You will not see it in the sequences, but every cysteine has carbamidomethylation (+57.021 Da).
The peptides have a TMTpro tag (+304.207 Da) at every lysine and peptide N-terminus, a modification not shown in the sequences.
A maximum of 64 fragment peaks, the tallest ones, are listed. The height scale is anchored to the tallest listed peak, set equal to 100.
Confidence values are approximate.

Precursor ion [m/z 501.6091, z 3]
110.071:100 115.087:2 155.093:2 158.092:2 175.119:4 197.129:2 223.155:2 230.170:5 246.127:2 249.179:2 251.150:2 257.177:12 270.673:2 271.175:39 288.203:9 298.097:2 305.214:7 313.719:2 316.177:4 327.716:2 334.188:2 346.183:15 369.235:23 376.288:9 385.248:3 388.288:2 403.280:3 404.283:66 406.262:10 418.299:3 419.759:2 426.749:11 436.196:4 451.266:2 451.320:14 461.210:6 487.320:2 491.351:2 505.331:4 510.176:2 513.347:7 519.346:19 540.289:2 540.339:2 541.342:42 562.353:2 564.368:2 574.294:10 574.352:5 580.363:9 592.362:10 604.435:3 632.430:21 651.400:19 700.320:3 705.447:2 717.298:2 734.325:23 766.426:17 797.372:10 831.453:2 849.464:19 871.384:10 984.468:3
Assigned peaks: 175.119 -> y1 | 346.183 -> y4 | 461.210 -> y5 | 574.294 -> y6 | 734.325 -> y7 | 871.384 -> y8 | 436.196 -> y8 2+ | 984.468 -> y9 | 406.262 -> b1 | 519.346 -> b2 | 632.430 -> b3 | 385.248 -> b4 2+ | 158.092 -> y1-NH3 | 717.298 -> y7-NH3 | 491.351 -> a2 | 604.435 -> a3 | 110.071 -> H immonium | 305.214 -> cleaved tag
Putative peptide: TIIHCLN[Deamidated]GGGR
ID confidence: 99%
Competing matches: none found
Formula: C57[13C]7H108N18[15N]2O19S
Calculated mass: 1501.7996 Da
Explained intensity: 39%
Bond coverage: 8 of 10
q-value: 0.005
Source protein: Receptor-type tyrosine-protein phosphatase kappa (Ptprk, P35822)
Species: Mus musculus

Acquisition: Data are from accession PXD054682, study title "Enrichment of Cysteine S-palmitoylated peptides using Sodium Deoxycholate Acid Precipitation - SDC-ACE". Species in the dataset: Acyrthosiphon pisum and Mus musculus. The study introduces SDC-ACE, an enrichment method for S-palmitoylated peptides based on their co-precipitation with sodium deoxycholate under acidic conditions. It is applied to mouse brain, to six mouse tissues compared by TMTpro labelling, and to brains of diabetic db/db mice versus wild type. Conditions of this sample: material: tissue membrane protein fraction (pooled TMT mix of six tissues); tmt channels: kidney, heart, brain, liver, brown adipose tissue, white adipose tissue (2 replicates each), tissue mixture; extract: SDC-ACE enriched de-palmitoylated peptides; method: TMTpro labelling, high pH RP fractionation, Orbitrap Exploris 480, HCD; fraction: high pH fraction 04. The protease used was trypsin. Ions fragmented via HCD.